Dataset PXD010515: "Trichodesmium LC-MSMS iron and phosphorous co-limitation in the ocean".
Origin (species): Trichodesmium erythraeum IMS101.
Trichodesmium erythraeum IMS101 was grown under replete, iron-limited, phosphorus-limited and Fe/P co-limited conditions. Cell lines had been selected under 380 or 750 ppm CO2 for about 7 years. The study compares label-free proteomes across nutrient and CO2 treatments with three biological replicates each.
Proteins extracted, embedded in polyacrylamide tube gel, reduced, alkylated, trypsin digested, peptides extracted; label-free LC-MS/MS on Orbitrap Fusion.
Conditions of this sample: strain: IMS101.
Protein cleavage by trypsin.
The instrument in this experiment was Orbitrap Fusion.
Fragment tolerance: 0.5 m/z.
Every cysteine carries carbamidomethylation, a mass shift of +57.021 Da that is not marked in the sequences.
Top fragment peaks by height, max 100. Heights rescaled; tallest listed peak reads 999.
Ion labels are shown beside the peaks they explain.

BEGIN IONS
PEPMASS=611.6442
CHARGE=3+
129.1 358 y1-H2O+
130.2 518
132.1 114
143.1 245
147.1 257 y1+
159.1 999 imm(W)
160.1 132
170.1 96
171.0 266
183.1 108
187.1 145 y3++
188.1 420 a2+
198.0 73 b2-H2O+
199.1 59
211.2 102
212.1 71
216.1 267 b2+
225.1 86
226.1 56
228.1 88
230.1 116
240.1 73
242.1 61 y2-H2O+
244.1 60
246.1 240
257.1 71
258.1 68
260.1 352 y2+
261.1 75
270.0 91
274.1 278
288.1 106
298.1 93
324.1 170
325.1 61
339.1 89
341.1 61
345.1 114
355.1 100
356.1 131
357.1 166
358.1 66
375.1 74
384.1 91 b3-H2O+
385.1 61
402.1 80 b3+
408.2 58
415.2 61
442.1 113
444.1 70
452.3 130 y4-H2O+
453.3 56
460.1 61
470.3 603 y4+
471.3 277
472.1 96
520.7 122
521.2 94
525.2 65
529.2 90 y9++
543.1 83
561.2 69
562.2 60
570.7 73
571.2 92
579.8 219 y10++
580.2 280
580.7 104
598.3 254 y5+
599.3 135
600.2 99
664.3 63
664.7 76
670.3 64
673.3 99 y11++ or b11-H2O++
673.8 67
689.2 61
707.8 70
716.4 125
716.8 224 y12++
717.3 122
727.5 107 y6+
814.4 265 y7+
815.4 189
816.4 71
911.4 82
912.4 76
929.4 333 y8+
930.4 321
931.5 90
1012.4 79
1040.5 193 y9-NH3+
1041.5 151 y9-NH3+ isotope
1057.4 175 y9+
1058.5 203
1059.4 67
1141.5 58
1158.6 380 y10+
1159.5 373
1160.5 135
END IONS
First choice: NTWSWTQDSEKPILK [confident, 99%]
Calculated monoisotopic mass: 1831.9105 Da
Mass error: +0.2 ppm
Bonds covered: 12 of 14
Precursor neutral mass: 1831.911 Da
Residues whose order the peaks leave open: N1-T2, S4-W5